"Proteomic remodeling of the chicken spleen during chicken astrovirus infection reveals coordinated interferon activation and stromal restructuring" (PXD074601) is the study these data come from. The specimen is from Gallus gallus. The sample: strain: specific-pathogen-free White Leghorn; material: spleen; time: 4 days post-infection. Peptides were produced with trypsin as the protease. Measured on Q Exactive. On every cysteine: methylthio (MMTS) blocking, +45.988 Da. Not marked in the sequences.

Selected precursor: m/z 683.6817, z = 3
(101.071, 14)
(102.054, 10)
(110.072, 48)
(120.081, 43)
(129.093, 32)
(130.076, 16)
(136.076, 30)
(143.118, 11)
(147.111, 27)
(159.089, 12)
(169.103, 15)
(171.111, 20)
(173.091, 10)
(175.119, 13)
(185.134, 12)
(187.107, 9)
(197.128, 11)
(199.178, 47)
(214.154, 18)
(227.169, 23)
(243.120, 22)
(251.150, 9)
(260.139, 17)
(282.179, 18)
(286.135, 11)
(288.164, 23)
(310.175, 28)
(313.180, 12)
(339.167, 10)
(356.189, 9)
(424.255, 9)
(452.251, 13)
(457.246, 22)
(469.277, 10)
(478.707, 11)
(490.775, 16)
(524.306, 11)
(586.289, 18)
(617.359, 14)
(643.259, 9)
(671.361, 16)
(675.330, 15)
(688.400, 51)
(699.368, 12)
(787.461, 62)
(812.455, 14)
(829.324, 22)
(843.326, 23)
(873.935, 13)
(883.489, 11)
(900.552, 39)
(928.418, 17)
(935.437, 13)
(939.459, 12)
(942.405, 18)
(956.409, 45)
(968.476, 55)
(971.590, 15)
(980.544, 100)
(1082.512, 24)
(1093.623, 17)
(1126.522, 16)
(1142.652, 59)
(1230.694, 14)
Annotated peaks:
y1	147.111
y2	310.175
y3	457.246
y4	586.289
y5	699.368
y6	812.455
y7	883.489
y8	980.544
y8(2+)	490.775
y9	1093.623
y10	1230.694
y16(2+)	968.476
b2	171.111
b3	286.135
b8	956.409
b8(2+)	478.707
y11-H2O(2+)	671.361
y14-NH3(2+)	873.935
a2	143.118
a8	928.418
internal HL	251.150
internal LPA	282.179
internal PALLE	524.306
imm Q	101.071
imm E	102.054
imm H	110.072
imm F	120.081
imm Y	136.076
Peptide call: IGDQEFEHLPALLEFYK (99%)
Modifications: none
Chemical formula: C97H141N21O28
Error: -1.1 ppm
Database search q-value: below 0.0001
From protein: Crk-like protein (CRKL, A0A8V1ACY3)
Location: 74-90
Organism: Gallus gallus
Observed mass: 2048.023 Da